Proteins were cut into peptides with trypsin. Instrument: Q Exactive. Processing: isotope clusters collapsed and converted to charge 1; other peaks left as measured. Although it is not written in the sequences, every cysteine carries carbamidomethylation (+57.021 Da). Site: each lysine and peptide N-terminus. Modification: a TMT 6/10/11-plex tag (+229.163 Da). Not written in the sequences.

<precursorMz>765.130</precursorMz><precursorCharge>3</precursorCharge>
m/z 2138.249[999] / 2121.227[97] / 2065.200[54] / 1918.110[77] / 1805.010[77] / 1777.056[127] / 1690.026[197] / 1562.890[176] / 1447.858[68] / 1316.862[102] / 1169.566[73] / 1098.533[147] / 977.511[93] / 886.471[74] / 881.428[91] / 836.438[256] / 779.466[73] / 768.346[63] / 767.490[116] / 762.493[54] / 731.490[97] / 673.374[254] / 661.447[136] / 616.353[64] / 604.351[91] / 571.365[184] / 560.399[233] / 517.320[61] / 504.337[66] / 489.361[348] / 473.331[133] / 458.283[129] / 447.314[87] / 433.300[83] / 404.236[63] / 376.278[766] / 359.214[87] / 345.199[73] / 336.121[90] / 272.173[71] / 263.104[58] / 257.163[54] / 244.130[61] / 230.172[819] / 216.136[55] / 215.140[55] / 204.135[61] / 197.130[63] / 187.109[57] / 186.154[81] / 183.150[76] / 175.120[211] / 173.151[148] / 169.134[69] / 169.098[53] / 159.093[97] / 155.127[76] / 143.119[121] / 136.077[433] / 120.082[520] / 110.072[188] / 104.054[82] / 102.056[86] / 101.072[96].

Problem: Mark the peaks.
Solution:
376.278 → y1 +K
489.361 → y2 +I
731.490 → y4 +EL
1316.862 → y7 +LKD
1690.026 → y10 +PFE
1777.056 → y11 +S
404.236 → b2 +SS
517.320 → b3 +L
604.351 → b4 +S
977.511 → b7 +PFE
1447.858 → b9 +LK
1562.890 → b10 +D
1805.010 → b12 +EL
1918.110 → b13 +I
102.056 → E immonium
120.082 → F immonium
230.172 → cleaved tag

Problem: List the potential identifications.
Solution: SSLSPFELKDELIK
Est. probability: 90%

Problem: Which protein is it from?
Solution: Aminotransferase (asdA, Q0K7D7), residues 10 to 23.

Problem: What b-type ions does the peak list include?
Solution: b2, b3, b4, b7, b9, b10, b12 and b13.

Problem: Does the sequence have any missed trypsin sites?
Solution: 1 (after K9).

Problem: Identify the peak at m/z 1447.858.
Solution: Ion b9 is the peak at m/z 1447.858: the first 9 residues (SSLSPFELK), charge 1+.